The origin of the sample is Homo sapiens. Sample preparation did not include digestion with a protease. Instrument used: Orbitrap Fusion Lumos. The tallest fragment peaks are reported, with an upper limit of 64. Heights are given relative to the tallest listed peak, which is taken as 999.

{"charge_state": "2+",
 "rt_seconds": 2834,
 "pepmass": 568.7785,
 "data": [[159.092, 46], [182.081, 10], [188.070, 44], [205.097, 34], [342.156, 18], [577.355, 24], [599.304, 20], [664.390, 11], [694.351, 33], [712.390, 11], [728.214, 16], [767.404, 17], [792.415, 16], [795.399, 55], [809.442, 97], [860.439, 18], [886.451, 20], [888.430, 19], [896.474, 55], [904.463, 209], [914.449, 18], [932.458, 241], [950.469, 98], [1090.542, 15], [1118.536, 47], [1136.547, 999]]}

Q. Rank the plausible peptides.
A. (pyro)-QESPLRTHW (firm)

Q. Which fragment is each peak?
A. 159.092 imm W; 205.097 y1; 342.156 y2; 599.304 y4; 694.351 b6; 712.390 y5; 767.404 a7; 792.415 y6-NH3; 795.399 b7; 809.442 y6; 896.474 y7; 904.463 a8; 914.449 b8-H2O; 932.458 b8; 1136.547 precursor

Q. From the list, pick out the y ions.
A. y1, y2, y4, y5, y6 and y7.

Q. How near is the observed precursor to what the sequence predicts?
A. m/z calculated: 568.7778. Resulting error: +1.2 ppm.

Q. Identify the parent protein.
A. Zinc finger protein 776 (ZNF776, Q68DI1), residues 73 to 81.